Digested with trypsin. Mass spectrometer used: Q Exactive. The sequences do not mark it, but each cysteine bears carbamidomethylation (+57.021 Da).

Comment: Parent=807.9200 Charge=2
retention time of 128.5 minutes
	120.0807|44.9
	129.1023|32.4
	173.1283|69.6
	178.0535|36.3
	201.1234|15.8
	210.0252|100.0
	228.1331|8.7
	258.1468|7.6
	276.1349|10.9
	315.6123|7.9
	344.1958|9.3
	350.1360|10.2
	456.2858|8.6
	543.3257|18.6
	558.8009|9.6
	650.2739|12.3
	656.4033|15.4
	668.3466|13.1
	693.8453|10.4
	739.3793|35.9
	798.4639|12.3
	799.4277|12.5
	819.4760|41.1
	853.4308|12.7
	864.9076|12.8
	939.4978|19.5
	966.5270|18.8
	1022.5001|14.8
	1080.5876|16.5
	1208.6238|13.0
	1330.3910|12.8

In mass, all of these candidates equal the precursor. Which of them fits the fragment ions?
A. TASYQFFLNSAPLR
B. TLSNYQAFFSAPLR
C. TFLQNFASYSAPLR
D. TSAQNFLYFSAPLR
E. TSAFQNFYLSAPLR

E
Matched b and y fragment ions: 2 for A, 2 for B, 2 for C, 3 for D and 7 for E.

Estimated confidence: very strong
Peak identities:
120.0807,Imm-F
456.2858,y(4)
543.3257,y(5)
656.4033,y(6)
819.4760,y(7)
966.5270,y(8)
1080.5876,y(9)
1208.6238,y(10)